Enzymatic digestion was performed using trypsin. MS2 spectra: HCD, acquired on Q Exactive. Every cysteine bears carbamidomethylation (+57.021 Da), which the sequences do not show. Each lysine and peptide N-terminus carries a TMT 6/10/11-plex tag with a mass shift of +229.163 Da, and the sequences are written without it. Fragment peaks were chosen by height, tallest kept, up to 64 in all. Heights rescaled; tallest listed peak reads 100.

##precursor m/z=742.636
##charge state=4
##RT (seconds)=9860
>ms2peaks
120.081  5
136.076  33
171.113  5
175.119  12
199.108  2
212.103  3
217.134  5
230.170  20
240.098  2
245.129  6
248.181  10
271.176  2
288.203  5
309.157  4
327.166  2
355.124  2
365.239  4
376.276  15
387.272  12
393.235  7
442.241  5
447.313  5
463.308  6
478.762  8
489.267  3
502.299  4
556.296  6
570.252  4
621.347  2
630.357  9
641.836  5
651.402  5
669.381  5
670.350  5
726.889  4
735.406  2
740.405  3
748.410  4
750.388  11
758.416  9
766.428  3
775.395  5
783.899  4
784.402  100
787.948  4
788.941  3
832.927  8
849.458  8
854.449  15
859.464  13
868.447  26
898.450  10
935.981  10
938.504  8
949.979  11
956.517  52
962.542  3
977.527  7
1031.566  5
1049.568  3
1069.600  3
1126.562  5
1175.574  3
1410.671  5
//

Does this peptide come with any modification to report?
Nope.

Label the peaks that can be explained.
imm(Y) 136.076
int VA 171.113
y1 175.119
int PT 199.108
cleaved tag 230.170
y2-NH3 271.176
y2 288.203
int PTQ-H2O 309.157
int PTQ 327.166
a1 365.239
y3 387.272
b1 393.235
int DRVA 442.241
y8^2 478.762
y4 502.299
b2 556.296
int PTQQD 570.252
y5 630.357
b8^2 641.836
b3 669.381
b10^2 726.889
y6-H2O 740.405
y6 758.416
b11-H2O^2 775.395
b11^2 784.402
b12^2 832.927
y7 859.464
b13^2 868.447
b5 898.450
y8-H2O 938.504
b14^2 949.979
y8 956.517
y9 1069.600
b7 1126.562

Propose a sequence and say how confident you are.
* YYLNDLDRVADPAYLPTQQDVLR [90%]

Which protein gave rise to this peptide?
Guanine nucleotide-binding protein G(q) subunit alpha (GNAQ, P50148), residues 159 to 181.

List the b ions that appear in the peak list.
b1, b2, b3, b5, b7, b8, b10, b11, b12, b13 and b14.

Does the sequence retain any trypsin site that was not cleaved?
The enzyme failed to cut after R8, giving a count of 1.